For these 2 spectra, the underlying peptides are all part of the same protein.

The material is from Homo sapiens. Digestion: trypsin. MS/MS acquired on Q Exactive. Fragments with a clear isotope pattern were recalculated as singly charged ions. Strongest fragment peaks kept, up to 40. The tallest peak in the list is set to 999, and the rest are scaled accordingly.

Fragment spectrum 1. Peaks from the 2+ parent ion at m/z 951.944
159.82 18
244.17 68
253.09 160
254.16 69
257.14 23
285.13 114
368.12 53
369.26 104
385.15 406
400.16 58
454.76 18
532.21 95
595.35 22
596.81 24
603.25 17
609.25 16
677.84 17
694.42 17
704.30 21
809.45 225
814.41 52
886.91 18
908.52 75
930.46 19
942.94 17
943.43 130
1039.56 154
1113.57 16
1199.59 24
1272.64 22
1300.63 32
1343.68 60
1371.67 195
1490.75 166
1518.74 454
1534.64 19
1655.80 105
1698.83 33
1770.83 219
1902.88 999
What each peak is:
  385.15 y3 +HDN
  532.21 y4 +F
  603.25 y5 +A
  704.30 y6 +T
  1534.64 y13
  369.26 b3 +LVR
  595.35 b5 +PE
  694.42 b6 +V
  809.45 b7 +D
  908.52 b8 +V
  454.76 b8(2+)
  1039.56 b9 +M
  1199.59 b10 +C[+57.0215]
  1300.63 b11 +T
  1371.67 b12 +A
  1518.74 b13 +F
  1655.80 b14 +H
  1770.83 b15 +D
  368.12 y3-NH3
  1272.64 a11
  1343.68 a12
  1490.75 a13
  942.94 parent-H2O(2+)
  943.43 parent-NH3(2+)
  1902.88 parent
  253.09 HD internal
  254.16 RP internal
  257.14 FH-CO internal
  285.13 FH internal
  400.16 FHD internal
Proposed peptide: LVRPEVDVMC[+57.0215]TAFHDN, secure

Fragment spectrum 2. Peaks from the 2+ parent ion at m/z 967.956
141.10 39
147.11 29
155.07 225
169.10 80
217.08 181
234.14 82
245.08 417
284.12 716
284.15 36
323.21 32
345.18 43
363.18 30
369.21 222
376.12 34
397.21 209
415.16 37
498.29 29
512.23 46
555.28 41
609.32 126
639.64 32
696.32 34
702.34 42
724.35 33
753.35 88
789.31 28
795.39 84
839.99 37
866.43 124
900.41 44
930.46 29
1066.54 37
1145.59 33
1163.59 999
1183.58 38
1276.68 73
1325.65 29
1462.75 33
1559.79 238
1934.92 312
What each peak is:
  147.11 y1 +K
  234.14 y2 +S
  363.18 y3 +E
  609.32 y5 +FV
  724.35 y6 +D
  795.39 y7 +A
  866.43 y8 +A
  1066.54 y10 +SL
  1163.59 y11 +P
  1276.68 y12 +L
  1462.75 y14 +AD
  1559.79 y15 +P
  245.08 b2 +DE
  376.12 b3 +M
  345.18 y3-H2O
  1145.59 y11-H2O
  217.08 a2
  141.10 PA-CO internal
  169.10 PA internal
  284.12 PAD internal
  369.21 PSLA internal
  397.21 PADL internal
  415.16 MPAD internal
  555.28 PSLAAD internal
Proposed peptide: DEMPADLPSLAADFVESK, secure

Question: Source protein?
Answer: Albumin (ALB, P02768).

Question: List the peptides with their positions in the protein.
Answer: LVRPEVDVMCTAFHDN (139-154), DEMPADLPSLAADFVESK (320-337).

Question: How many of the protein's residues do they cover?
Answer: Covered: 34 of 609 residues = 6%.